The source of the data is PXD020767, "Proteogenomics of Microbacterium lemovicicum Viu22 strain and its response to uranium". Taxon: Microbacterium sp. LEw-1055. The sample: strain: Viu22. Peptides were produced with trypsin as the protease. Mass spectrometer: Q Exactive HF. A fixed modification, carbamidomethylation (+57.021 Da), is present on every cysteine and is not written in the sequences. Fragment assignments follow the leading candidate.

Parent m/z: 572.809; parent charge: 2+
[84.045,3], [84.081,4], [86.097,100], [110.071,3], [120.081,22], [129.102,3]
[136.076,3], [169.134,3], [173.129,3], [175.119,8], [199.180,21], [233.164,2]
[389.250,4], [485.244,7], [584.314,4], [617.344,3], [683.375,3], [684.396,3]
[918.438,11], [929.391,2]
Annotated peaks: imm(L/I) at 86.097; a2 at 199.180; y8 at 918.438; y1 at 175.119; y3 at 389.250
Shortlist:
* IIGNGWDLTR	80%
* LIGNGWDLTR	10%
Mass alone cannot separate the I and L versions.
Observed mass: 1143.603 Da